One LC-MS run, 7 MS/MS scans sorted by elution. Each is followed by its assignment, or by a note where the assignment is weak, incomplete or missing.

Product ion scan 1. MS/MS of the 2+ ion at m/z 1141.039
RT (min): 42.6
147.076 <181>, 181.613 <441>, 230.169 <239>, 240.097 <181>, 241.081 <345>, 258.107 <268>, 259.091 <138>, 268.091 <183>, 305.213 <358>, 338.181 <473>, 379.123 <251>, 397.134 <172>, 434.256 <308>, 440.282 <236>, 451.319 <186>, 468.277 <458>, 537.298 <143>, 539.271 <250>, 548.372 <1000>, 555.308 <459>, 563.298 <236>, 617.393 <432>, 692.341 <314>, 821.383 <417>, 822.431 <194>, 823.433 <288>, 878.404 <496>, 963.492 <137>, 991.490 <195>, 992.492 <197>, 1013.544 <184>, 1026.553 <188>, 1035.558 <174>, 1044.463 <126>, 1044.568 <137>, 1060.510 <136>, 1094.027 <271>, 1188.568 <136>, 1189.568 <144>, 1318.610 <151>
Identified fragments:
451.319	y1 +K[+304.2071]
548.372	y2 +P
468.277	b1 +[+304.2071]-Y
555.308	b2 +S
617.393	y3-H3PO4
537.298	b2-H2O
822.431	b5-H3PO4
440.282	a1
305.213	whole tag
ID: [+304.2071]-YSPTS[+79.9663]PTYSPTS[+79.9663]PK[+304.2071] (possible, 50%) or [+304.2071]-YSPTSPTYS[+79.9663]PTS[+79.9663]PK[+304.2071] (unlikely, 15%) or [+304.2071]-YSPT[+79.9663]SPTYSPTS[+79.9663]PK[+304.2071] (unlikely, 10%) or other (unlikely, 25%)
Observed mass: 2280.063 Da

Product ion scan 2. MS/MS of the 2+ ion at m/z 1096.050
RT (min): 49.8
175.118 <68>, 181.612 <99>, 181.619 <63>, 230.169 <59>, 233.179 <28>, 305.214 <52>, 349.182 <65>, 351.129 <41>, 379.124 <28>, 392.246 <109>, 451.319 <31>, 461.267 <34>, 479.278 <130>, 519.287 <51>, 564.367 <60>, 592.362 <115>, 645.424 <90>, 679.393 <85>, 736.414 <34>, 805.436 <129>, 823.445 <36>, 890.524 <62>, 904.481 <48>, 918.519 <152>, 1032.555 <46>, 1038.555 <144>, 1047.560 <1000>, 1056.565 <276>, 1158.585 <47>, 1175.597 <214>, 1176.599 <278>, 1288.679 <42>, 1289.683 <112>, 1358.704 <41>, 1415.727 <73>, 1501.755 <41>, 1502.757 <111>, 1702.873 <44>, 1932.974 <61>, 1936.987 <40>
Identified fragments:
175.118	y1 +R
349.182	y3 +SS
519.287	y5 +AV
904.481	y9
1175.597	y12 +PSS
1288.679	y13 +L
392.246	b1 +[+304.2071]-S
479.278	b2 +S
592.362	b3 +I
679.393	b4 +S
736.414	b5 +G
1501.755	y16-H3PO4
461.267	b2-H2O
805.436	b6-H3PO4
918.519	b7-H3PO4
564.367	a3
305.214	whole tag
1176.599	y12 iso1
ID: [+304.2071]-SSISGS[+79.9663]LPSSGSLQAVSSR (confident, 99%)
Modifications: a TMTpro tag on the N-terminus and phosphorylation on S6; Monoisotopic mass: 2190.0854 Da; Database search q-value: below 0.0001; Observed mass: 2190.085 Da

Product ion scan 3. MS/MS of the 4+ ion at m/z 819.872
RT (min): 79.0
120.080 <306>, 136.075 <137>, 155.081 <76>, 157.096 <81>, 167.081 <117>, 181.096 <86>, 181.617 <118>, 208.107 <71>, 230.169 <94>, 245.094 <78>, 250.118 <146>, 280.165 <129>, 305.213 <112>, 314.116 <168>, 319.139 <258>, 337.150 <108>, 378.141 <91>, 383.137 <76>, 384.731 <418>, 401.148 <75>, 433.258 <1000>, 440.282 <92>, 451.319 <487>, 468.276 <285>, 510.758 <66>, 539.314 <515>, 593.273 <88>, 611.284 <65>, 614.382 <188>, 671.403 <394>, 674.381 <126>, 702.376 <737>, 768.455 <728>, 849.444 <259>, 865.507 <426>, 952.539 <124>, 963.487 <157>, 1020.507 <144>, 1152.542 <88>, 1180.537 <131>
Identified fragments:
451.319	y1 +K[+304.2071]
614.382	y2 +Y
671.403	y3 +G
768.455	y4 +P
384.731	y4++
865.507	y5 +P
433.258	y5++
952.539	y6 +S
468.276	b1 +[+304.2071]-Y
539.314	b2 +A
702.376	b3 +Y
849.444	b4 +F
963.487	b5 +N
1020.507	b6 +G
1180.537	b7 +C[+57.0215]
440.282	a1
674.381	a3
1152.542	a7
155.081	internal PG
245.094	internal PM[+15.9949]
319.139	internal FNG
378.141	internal PLS[+79.9663]
120.080	F immonium
136.075	Y immonium
305.213	whole tag
ID: [+304.2071]-YAYFNGC[+57.0215]SS[+79.9663]PTAPLS[+79.9663]PM[+15.9949]SPPGYK[+304.2071] (possible, 60%) or [+304.2071]-YAYFNGC[+57.0215]S[+79.9663]S[+79.9663]PTAPLSPM[+15.9949]SPPGYK[+304.2071] (unlikely, 10%) or [+304.2071]-YAYFNGC[+57.0215]S[+79.9663]SPTAPLS[+79.9663]PM[+15.9949]SPPGYK[+304.2071] (unlikely, 10%) or [+304.2071]-YAYFNGC[+57.0215]SS[+79.9663]PT[+79.9663]APLSPM[+15.9949]SPPGYK[+304.2071] (unlikely, 10%)
Observed mass: 3275.459 Da

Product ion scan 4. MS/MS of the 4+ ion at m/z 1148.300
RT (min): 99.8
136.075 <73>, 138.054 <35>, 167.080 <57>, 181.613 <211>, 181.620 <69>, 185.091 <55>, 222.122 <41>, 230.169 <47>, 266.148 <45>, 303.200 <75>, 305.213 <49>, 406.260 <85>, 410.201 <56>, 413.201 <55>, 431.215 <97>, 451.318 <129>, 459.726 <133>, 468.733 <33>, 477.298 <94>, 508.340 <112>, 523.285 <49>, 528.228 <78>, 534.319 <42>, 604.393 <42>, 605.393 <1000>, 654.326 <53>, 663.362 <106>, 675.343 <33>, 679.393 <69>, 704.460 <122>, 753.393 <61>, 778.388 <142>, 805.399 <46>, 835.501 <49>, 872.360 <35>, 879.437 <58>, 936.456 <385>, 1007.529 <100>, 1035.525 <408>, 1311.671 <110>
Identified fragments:
451.318	y1 +K[+304.2071]
508.340	y2 +G
605.393	y3 +P
303.200	y3++
704.460	y4 +V
835.501	y5 +M
679.393	y10++
406.260	b1 +[+304.2071]-T
477.298	b2 +A
534.319	b3 +G
663.362	b4 +E
778.388	b5 +D
879.437	b6 +T
936.456	b7 +G
1035.525	b8 +V
1311.671	b10 +IY
1007.529	a8
167.080	internal PS-H2O
185.091	internal PS
410.201	internal PPSQ
413.201	internal PSVE
523.285	internal PPSQL
528.228	internal PSVED
654.326	internal PPSQLM
136.075	Y immonium
305.213	whole tag
ID: [+304.2071]-TAGEDTGVIYPSVEDSQEVC[+57.0215]TTSFSTS[+79.9663]PPSQLMVPGK[+304.2071] (possible, 40%) or [+304.2071]-TAGEDTGVIYPS[+79.9663]VEDSQEVC[+57.0215]TTSFSTSPPSQLMVPGK[+304.2071] (unlikely, 10%) or [+304.2071]-TAGEDTGVIYPSVEDS[+79.9663]QEVC[+57.0215]TTSFSTSPPSQLMVPGK[+304.2071] (unlikely, 10%) or [+304.2071]-TAGEDTGVIYPSVEDSQEVC[+57.0215]TTS[+79.9663]FSTSPPSQLMVPGK[+304.2071] (unlikely, 10%) or other (unlikely, 30%)
Observed mass: 4589.171 Da

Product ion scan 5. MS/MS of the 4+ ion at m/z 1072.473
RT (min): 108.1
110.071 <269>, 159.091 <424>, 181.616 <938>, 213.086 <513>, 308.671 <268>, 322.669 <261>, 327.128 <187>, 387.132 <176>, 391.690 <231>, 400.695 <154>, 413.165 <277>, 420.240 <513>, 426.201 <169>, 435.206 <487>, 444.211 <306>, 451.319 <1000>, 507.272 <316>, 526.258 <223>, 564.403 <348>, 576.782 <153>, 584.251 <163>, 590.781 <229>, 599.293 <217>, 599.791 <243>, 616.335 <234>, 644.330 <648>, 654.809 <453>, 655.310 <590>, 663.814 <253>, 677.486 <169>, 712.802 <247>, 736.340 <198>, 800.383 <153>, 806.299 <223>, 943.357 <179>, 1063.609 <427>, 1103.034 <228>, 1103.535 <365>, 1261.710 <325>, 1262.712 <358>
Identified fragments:
451.319	y1 +K[+304.2071]
564.403	y2 +I
677.486	y3 +L
1063.609	y6 +PC[+57.0215]E
1261.710	y8 +PT
420.240	b1 +[+304.2071]-D
507.272	b2 +S
644.330	b3 +H
322.669	b3++
800.383	b5-H3PO4
400.695	b5-H3PO4++
444.211	b6-H3PO4++
584.251	b8-H3PO4++
712.802	b10-H3PO4++
616.335	a3
213.086	internal PD
387.132	internal PC[+57.0215]E
413.165	internal PAED
110.071	H immonium
159.091	W immonium
1262.712	y8 iso1
ID: [+304.2071]-DSHS[+79.9663]SSLS[+79.9663]EQYPDWPAEDMFDHPTPC[+57.0215]ELIK[+304.2071] (unlikely, 35%) or [+304.2071]-DSHSS[+79.9663]SLS[+79.9663]EQYPDWPAEDMFDHPTPC[+57.0215]ELIK[+304.2071] (unlikely, 30%) or [+304.2071]-DSHSSS[+79.9663]LS[+79.9663]EQYPDWPAEDMFDHPTPC[+57.0215]ELIK[+304.2071] (unlikely, 10%) or [+304.2071]-DSHS[+79.9663]SS[+79.9663]LSEQYPDWPAEDMFDHPTPC[+57.0215]ELIK[+304.2071] (unlikely, 5%) or other (unlikely, 20%)
Observed mass: 4285.863 Da

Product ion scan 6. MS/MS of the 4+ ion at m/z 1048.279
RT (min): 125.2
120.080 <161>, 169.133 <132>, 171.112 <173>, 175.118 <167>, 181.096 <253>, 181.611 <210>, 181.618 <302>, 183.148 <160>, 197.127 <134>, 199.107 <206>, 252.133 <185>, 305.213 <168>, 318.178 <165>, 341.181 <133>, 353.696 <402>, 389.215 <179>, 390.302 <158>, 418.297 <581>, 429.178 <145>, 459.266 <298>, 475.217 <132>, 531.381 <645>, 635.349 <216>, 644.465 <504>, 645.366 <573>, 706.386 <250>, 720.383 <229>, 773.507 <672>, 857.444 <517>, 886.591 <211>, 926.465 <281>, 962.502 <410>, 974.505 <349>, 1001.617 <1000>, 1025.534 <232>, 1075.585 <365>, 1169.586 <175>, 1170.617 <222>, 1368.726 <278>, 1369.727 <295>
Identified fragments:
175.118	y1 +R
459.266	y5
645.366	y7 +SV
857.444	y9 +PD
418.297	b1 +[+304.2071]-L
531.381	b2 +I
644.465	b3 +L
773.507	b4 +E
886.591	b5 +L
1001.617	b6 +D
1369.727	b22++
926.465	y10-H3PO4
1025.534	y11-H3PO4
1169.586	y13-H3PO4
1075.585	b16-H2O++
390.302	a1
171.112	internal LG
181.096	internal PT-H2O
199.107	internal PT
475.217	internal PTFE
120.080	F immonium
305.213	whole tag
ID: [+304.2071]-LILELDPTFEPIPTHM[+15.9949]NALGSQANGSVS[+79.9663]PDSVGGGLR (probable, 90%)
Modifications: a TMTpro tag on the N-terminus, oxidation on M16 and phosphorylation on S28; Monoisotopic mass: 4189.0727 Da; Observed mass: 4189.087 Da

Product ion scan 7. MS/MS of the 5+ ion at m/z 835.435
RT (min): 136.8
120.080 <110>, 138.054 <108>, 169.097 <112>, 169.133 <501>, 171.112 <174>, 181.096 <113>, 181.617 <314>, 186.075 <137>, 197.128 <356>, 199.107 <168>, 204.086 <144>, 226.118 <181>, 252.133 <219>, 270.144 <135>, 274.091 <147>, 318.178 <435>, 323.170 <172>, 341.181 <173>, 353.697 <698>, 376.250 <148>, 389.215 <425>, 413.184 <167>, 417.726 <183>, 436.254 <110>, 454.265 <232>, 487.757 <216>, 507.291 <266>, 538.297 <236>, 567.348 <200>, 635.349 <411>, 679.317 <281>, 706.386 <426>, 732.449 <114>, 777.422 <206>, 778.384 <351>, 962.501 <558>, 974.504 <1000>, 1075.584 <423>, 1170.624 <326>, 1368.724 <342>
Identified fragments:
679.317	y6
778.384	y7 +V
974.504	y9 +PV
487.757	y9++
1170.624	y11 +PV
1368.724	y13 +PT
376.250	b1 +[+304.2071]-A
507.291	b2 +M
635.349	b3 +Q
706.386	b4 +A
777.422	b5 +A
962.501	b7 +GQ
1075.584	b8 +I
169.097	internal PA
169.133	internal PV-CO
171.112	internal GL
181.096	internal PT-H2O
197.128	internal PV
199.107	internal PT
252.133	internal PAT-H2O
270.144	internal PAT
341.181	internal PATA
454.265	internal PATAL
567.348	internal PATALL
ID: [+304.2071]-AMQAAGQIPATALLPTMTPDGLAVT[+79.9663]PTPVPVVGSQMTR (unlikely, 35%) or [+304.2071]-AMQAAGQIPATALLPTMT[+79.9663]PDGLAVTPTPVPVVGSQMTR (unlikely, 30%) or [+304.2071]-AMQAAGQIPAT[+79.9663]ALLPTMTPDGLAVTPTPVPVVGSQMTR (unlikely, 15%) or [+304.2071]-AMQAAGQIPATALLPT[+79.9663]MTPDGLAVTPTPVPVVGSQMTR (unlikely, 5%)
Observed mass: 4172.139 Da

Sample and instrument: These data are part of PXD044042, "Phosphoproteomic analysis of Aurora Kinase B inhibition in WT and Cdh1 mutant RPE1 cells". The origin of the sample is Homo sapiens. Experimental condition: strain: RPE1; material: cells; tmt mix: wild type and Cdh1 mutant, barasertib and untreated. For digestion, trypsin was used. The peptide ions were fragmented by HCD; the mass spectrometer was Orbitrap Eclipse.